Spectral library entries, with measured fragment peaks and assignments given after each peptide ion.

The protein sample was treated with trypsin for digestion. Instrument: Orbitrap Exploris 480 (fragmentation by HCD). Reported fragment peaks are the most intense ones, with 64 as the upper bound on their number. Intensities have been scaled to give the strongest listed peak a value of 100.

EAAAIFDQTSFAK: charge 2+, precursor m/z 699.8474
	[120.081, 11] <immonium F>
	[129.102, 15] <y1-H2O>
	[136.076, 22]
	[147.113, 13] <y1>
	[159.113, 21]
	[169.097, 12]
	[171.149, 13]
	[173.092, 15] <a2>
	[175.119, 13]
	[185.164, 9]
	[187.108, 17]
	[199.146, 16]
	[199.180, 100]
	[201.087, 21] <b2>
	[201.122, 10] <y2-NH3>
	[213.160, 10]
	[226.119, 11]
	[227.175, 87]
	[229.118, 9]
	[248.160, 16]
	[254.114, 18] <b3-H2O>
	[256.130, 9]
	[272.125, 27] <b3>
	[286.140, 8]
	[296.197, 20]
	[297.157, 16]
	[300.155, 63]
	[314.208, 14]
	[325.151, 33] <b4-H2O>
	[326.244, 18]
	[343.161, 38] <b4>
	[371.231, 17]
	[399.224, 40]
	[402.247, 9]
	[452.248, 9] <y4>
	[498.292, 17]
	[553.297, 9] <y5>
	[671.347, 66]
	[681.356, 13] <y6>
	[744.369, 14]
	[755.392, 30]
	[796.383, 26] <y7>
	[798.901, 8]
	[800.391, 32]
	[801.393, 41]
	[842.414, 9]
	[845.410, 21]
	[857.449, 8]
	[899.458, 41]
	[900.461, 77]
	[943.452, 97] <y8>
	[974.455, 37]
	[985.514, 10]
	[998.527, 32]
	[999.529, 80]
	[1056.534, 36] <y9>
	[1073.524, 43]
	[1084.586, 12]
	[1098.601, 12]
	[1127.574, 19] <y10>
	[1172.589, 32]
	[1198.608, 12] <y11>
	[1270.646, 20]
	[1341.683, 11]
P(correct): 99%

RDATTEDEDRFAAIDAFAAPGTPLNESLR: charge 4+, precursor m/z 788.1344
	[120.081, 97] <immonium F>
	[155.081, 11] <internal-PG>
	[159.076, 2] <internal-GT>
	[175.119, 5] <y1>
	[191.117, 2] <internal-FA-CO>
	[214.118, 8]
	[219.114, 6] <internal-FA>
	[228.134, 5] <internal-LN>
	[229.117, 6] <internal-ID>
	[256.129, 16] <internal-PGT>
	[272.132, 2] <b2>
	[300.156, 4] <internal-AID>
	[313.187, 2]
	[327.165, 3] <internal-APGT>
	[375.234, 3] <y3>
	[414.730, 10] <y7^2>
	[456.250, 12] <y8-H2O^2>
	[465.259, 3] <y8^2>
	[504.276, 2] <y4>
	[518.288, 3]
	[533.288, 13] <y10-H2O^2>
	[542.293, 48] <y10^2>
	[577.811, 8] <y11^2>
	[618.321, 6] <y5>
	[627.858, 2]
	[631.371, 4]
	[674.323, 2]
	[697.343, 2]
	[702.408, 6]
	[704.307, 5] <b12^2>
	[704.808, 6] <b12^2 iso1>
	[705.323, 2]
	[731.422, 3]
	[739.829, 19] <b13^2>
	[779.395, 2]
	[779.882, 2]
	[790.381, 4]
	[796.370, 6] <b14^2>
	[801.483, 3]
	[828.457, 43] <y7>
	[853.885, 53] <b15^2>
	[889.404, 89] <b16^2>
	[891.422, 2]
	[903.471, 3]
	[904.474, 5]
	[929.521, 8]
	[948.939, 4]
	[962.936, 29] <b17^2>
	[984.470, 5]
	[986.528, 14] <y9>
	[998.457, 26] <b18^2>
	[1017.554, 2]
	[1019.980, 10]
	[1025.462, 3] <b19-NH3^2>
	[1033.419, 3] <b9>
	[1033.977, 51] <b19^2>
	[1065.571, 9] <y10-H2O>
	[1083.578, 100] <y10>
	[1154.615, 10] <y11>
	[1158.579, 7]
	[1161.601, 6]
	[1162.586, 4]
	[1225.649, 3] <y12>
	[1262.650, 6]
P(correct): 99%